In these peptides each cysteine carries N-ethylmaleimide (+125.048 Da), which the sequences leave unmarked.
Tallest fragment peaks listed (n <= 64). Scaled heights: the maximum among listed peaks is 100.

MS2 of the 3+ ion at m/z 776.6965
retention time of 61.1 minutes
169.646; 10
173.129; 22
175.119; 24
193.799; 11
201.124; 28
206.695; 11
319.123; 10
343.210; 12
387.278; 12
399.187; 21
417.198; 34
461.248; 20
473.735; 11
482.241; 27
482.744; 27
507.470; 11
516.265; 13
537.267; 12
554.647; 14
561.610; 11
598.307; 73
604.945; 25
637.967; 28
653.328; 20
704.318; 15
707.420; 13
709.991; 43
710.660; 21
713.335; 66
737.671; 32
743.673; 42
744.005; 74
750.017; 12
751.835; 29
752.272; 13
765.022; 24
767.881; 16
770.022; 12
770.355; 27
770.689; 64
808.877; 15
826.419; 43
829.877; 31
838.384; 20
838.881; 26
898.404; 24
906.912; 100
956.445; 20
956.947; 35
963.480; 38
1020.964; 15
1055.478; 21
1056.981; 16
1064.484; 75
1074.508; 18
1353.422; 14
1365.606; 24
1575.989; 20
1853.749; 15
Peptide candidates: unidentified
Measured neutral mass: 2327.068 Da

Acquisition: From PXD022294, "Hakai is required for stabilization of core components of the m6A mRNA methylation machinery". The biological source of the sample is Drosophila melanogaster. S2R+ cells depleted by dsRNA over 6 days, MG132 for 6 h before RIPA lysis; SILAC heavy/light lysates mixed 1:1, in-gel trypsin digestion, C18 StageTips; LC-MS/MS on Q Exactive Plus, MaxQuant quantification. Sample conditions: strain: S2R+; material: cells; genotype: control knockdown (lacZ dsRNA). The enzyme used for digestion was trypsin. Recorded with HCD fragmentation (instrument: Q Exactive Plus).